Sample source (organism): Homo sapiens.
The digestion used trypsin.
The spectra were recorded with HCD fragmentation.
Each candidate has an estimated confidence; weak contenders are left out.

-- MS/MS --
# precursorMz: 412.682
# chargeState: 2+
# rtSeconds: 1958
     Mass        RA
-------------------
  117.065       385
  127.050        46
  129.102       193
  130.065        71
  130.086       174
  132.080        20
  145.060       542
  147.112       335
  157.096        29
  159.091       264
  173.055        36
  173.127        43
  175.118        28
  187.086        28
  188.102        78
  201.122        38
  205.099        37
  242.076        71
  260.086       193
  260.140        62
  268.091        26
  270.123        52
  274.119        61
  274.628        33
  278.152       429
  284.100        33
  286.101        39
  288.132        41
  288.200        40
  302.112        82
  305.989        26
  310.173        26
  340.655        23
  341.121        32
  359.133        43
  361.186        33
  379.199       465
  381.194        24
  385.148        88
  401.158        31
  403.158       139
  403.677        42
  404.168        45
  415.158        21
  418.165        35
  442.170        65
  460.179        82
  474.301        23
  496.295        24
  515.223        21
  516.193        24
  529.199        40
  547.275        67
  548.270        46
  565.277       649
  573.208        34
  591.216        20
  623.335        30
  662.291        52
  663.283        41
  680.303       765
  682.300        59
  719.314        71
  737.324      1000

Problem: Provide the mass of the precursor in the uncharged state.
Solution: Using (m/z − 1.00728) × 2, the mass is 823.349 Da.

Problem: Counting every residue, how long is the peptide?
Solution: 7 residues long.

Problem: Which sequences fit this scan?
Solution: {"SGDWTMK": "secure"}

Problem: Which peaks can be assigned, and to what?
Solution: a2 (117.065); b2-H2O (127.050); y1-H2O (129.102); y1-NH3 (130.086); b2 (145.060); y1 (147.112); imm. W (159.091); int GD (173.055); b3-H2O (242.076); b3 (260.086); y2-H2O (260.140); int WT-H2O (270.123); int DW-CO (274.119); y4-NH3 2+ (274.628); y2 (278.152); int WT (288.132); int DW (302.112); y5 2+ (340.655); int GDW (359.133); y3-H2O (361.186); y3 (379.199); int DWT-H2O (385.148); int DWT (403.158); precursor-H2O 2+ (403.677); precursor-NH3 2+ (404.168); int GDWT (460.179); b5-H2O (529.199); y4 (565.277); y5-H2O (662.291); y5-NH3 (663.283); y5 (680.303); y6-H2O (719.314); y6 (737.324)

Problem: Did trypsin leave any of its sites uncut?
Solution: Missed sites: 0.

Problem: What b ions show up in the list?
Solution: b2 and b3.